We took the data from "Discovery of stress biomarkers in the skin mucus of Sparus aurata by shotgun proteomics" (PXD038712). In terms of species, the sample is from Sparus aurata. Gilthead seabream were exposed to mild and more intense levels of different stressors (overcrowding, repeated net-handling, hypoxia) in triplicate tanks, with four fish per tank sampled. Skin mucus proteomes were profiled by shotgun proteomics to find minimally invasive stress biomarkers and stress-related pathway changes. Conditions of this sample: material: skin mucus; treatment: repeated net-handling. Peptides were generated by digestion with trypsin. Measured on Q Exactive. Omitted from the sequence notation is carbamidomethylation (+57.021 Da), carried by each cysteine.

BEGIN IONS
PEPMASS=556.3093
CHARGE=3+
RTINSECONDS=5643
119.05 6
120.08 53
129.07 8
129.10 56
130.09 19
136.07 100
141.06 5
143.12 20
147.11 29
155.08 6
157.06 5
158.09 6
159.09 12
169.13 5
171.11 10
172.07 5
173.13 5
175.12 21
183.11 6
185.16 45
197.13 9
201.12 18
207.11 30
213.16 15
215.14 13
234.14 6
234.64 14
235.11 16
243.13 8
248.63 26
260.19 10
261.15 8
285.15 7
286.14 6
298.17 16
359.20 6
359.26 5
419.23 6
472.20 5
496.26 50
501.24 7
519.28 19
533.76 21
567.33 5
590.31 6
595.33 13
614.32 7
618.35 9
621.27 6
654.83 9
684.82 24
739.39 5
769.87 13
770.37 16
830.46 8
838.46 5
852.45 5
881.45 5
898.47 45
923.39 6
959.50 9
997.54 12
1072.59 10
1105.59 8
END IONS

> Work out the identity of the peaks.
147.11	y_1+ +K
260.19	y_2+ +L
359.26	y_3+ +V
830.46	y_7+
959.50	y_8+ +E
1072.59	y_9+ +L
359.20	b_3+ +RTT
496.26	b_4+ +H
248.63	b_4++
595.33	b_5+ +V
298.17	b_5++
533.76	b_9++
590.31	b_10++ +L
654.83	b_11++ +E
129.10	y_1-H2O+
130.09	y_1-NH3+
567.33	a_5+
472.20	internal LEND

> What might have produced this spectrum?
RTTHVLENDLEVLK, probability 99%